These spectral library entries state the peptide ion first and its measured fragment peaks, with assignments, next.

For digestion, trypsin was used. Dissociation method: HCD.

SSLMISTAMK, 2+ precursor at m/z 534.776
102.055 147
104.053 192 Imm-M
110.071 143
129.066 170
129.102 174 y1-H2O
130.086 112 y1-NH3
136.076 66
147.077 438 a2
147.113 279 y1
157.061 86 b2-H2O
169.134 225
171.077 59
173.129 190 int SL-CO
175.072 369 b2
201.124 102 int SL
217.137 392 int LM-CO
227.270 125
227.285 52
242.114 220 int STA-H2O
242.150 56
245.132 176 int LM
260.125 122 int STA
270.145 775 b3-H2O
278.154 233 y2
284.161 70
288.156 287 b3
322.187 64
349.190 158 y3
355.199 92
373.208 79 int ISTA
391.165 108 int STAM
419.197 70 b4
428.252 70
450.238 242 y4
486.237 91
504.249 110
537.271 765 y5
650.355 999 y6
781.396 988 y7
894.479 246 y8
Match probability: 0.99

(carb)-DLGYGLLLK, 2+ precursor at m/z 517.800
115.087 89
129.102 156 y1-H2O
130.086 105 y1-NH3
131.045 249 a1
136.076 205 Imm-Y
143.118 113 int LG-CO
147.113 262 y1
159.040 232 b1
171.113 144 int LG
175.119 61
183.113 83
193.097 69
201.124 596
226.119 94
227.103 63
227.279 117
229.118 95
260.197 284 y2
272.124 302 b2
278.114 159 int GYG
284.197 225 int GLL
311.135 62 b3-H2O
329.146 206 b3
334.176 131 int LGY
363.203 114
373.281 219 y3
391.198 197 int LGYG
402.239 71
447.262 58 int YGLL
459.260 64
476.287 211
504.281 184
543.387 421 y5
549.230 69 b5
571.359 63
589.371 98
617.367 66
706.450 343 y6
763.471 999 y7
876.555 125 y8
Match probability: 0.90

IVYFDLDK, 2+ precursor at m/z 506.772
110.071 46
120.081 80 Imm-F
129.102 160 y1-H2O
130.086 94 y1-NH3
136.076 524 Imm-Y
141.102 185
147.113 177 y1
157.134 63
159.092 41
169.097 135
173.129 87
175.119 72
185.129 64
185.165 999 a2
193.097 169
201.123 61 int DL-CO
213.160 244 b2
227.271 62
229.119 46 int DL
235.145 63 int VY-CO
262.140 269 y2
263.102 57 int FD
263.139 73 int VY
283.143 297 int YF-CO
311.139 145 int YF
375.224 253 y3
426.166 409 int YFD
490.251 300 y4
491.213 77 int FDLD
502.273 103
615.357 77
616.360 135
637.319 260 y5
654.276 58
729.445 89
800.383 615 y6
842.485 61
843.488 212
899.451 182 y7
914.525 215
Match probability: 0.99

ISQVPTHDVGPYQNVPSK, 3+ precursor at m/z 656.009
101.071 469 Imm-Q
110.071 218 Imm-H
129.102 112 y1-H2O
130.086 75 y1-NH3
147.113 197 y1
173.129 260 a2
183.113 97 b2-H2O
200.140 152
201.124 166 b2
216.098 336 int SQ
234.145 141 y2
253.093 64 int HD
311.172 191 b3-H2O
313.188 83 y3-H2O
315.167 85 int SQV
329.182 103 b3
331.198 999 y3
430.267 78 y4
451.194 190 int PTHD
466.746 67 y8++
544.310 70 y5
550.263 166 int PTHDV
607.285 100 int PTHDVG
642.289 56
659.316 66
670.834 168 y12++
672.368 67 y6
704.336 67
769.885 329 y14++
819.419 98 y15++
835.432 68 y7
926.964 122 y17++
932.485 119 y8
989.507 290 y9
1088.575 115 y10
1109.501 102
1203.603 134 y11
1208.571 205
1522.734 78
1538.762 102 y14
Match probability: 0.99

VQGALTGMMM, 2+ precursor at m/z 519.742
101.071 54 Imm-Q
104.053 999 Imm-M
110.071 108
117.102 50
120.081 433
129.102 80
130.086 46
133.032 132
136.076 242
143.118 88
147.113 93
150.058 505 y1
159.092 115
171.113 49
175.072 115
175.119 79
187.144 70
207.113 47
227.276 49
228.134 67 b2
254.150 63 int LTG-H2O
257.124 58 int QGA
260.197 47
272.159 57 int LTG
281.099 199 y2
285.156 73 b3
290.117 50 int TGM
325.188 50
394.209 51
474.304 59
483.241 47
573.372 45
575.341 49
582.312 64
609.335 48 b7-H2O
627.348 57 b7
653.348 132
690.368 112
837.435 54
964.543 70
Match probability: 0.99